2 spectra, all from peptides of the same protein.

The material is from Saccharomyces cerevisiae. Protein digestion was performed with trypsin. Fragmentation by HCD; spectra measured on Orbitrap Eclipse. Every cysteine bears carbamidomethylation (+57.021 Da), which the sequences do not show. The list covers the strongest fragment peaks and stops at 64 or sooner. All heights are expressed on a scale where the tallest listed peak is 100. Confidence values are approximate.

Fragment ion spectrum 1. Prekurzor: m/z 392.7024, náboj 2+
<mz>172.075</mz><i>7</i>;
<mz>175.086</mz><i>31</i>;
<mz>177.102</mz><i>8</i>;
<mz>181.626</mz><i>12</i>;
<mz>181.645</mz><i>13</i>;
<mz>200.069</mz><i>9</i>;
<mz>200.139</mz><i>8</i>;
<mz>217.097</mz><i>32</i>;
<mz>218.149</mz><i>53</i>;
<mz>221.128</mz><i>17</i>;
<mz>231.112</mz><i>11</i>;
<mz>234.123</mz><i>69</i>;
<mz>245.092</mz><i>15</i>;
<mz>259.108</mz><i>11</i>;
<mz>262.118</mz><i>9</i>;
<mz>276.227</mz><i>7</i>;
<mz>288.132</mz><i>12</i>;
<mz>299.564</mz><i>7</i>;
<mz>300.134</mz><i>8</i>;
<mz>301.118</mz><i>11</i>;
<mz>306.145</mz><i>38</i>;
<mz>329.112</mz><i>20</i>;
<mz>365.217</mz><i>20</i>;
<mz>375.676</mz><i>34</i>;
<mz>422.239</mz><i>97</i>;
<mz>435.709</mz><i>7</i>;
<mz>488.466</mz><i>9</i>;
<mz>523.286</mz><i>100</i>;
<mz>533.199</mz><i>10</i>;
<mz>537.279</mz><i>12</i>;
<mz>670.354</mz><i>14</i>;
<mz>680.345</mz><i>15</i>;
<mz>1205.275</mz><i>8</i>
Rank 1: NFTGFAK
Confidence: 0.99
Labelled peaks:
* 218.149 = y2
* 365.217 = y3
* 422.239 = y4
* 523.286 = y5
* 670.354 = y6
* 262.118 = b2
* 200.139 = y2-18
* 245.092 = b2-17
* 234.123 = a2
* 288.132 = int FTG-18
* 306.145 = int FTG

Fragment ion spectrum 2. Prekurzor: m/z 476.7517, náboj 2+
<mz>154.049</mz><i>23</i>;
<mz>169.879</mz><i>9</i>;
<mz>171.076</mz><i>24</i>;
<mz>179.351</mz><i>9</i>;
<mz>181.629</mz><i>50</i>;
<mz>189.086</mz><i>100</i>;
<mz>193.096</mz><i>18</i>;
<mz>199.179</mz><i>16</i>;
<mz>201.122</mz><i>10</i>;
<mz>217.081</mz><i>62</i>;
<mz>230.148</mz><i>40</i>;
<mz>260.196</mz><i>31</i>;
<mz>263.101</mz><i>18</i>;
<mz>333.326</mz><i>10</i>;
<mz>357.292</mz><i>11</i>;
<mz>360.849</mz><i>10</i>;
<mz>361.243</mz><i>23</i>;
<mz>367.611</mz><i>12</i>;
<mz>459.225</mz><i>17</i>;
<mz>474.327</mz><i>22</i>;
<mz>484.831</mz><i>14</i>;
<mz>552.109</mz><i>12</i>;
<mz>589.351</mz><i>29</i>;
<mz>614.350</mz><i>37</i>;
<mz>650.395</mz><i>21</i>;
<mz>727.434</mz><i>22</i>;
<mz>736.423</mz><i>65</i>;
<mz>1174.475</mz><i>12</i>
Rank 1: SEFDLTKL
Confidence: 0.99
Labelled peaks:
* 260.196 = y2
* 361.243 = y3
* 474.327 = y4
* 589.351 = y5
* 736.423 = y6
* 217.081 = b2
* 189.086 = a2
* 230.148 = int TK
* 263.101 = int FD

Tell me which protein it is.
Vacuolar transporter chaperone complex subunit 2 (VTC2, P43585).

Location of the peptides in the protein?
NFTGFAK (121-127), SEFDLTKL (334-341).

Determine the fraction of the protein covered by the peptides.
15 of 828 residues; coverage 2%.